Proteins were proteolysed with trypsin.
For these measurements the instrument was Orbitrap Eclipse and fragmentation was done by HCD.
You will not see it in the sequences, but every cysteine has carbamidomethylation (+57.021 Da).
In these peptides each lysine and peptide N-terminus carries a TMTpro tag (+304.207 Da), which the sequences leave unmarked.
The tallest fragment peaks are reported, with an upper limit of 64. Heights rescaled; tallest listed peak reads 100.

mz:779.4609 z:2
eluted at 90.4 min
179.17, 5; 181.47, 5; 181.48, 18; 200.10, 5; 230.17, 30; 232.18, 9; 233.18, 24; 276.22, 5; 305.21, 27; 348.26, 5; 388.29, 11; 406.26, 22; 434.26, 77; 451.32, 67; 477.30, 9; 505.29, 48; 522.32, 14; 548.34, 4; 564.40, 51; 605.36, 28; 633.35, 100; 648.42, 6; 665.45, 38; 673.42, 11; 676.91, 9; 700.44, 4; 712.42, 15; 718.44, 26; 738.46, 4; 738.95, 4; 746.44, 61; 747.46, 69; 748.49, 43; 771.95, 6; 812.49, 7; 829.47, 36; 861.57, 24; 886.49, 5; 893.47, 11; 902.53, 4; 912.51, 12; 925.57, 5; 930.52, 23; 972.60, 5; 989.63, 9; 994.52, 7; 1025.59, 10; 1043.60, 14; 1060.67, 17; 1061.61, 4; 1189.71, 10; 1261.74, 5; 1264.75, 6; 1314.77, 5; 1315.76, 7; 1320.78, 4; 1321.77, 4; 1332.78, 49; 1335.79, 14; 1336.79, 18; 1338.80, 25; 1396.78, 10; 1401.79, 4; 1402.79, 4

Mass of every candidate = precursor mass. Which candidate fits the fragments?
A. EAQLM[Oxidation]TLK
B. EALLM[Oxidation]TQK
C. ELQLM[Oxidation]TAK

EAQLM[Oxidation]TLK, labeled A. Matched fragment ions of the b and y series: 11 for A, 3 for B and 2 for C.

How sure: high
Labelled peaks: 451.32 (y1); 564.40 (y2); 665.45 (y3); 812.49 (y4); 925.57 (y5); 434.26 (b1); 505.29 (b2); 633.35 (b3); 746.44 (b4); 893.47 (b5); 994.52 (b6); 648.42 (y3-NH3); 748.49 (y4-CH4SO); 861.57 (y5-CH4SO); 989.63 (y6-CH4SO); 1060.67 (y7-CH4SO); 829.47 (b5-CH4SO); 930.52 (b6-CH4SO); 1043.60 (b7-CH4SO); 406.26 (a1); 477.30 (a2); 605.36 (a3); 718.44 (a4); 747.46 (precursor-CH4SO++); 200.10 (int(AQ)); 305.21 (intact tag)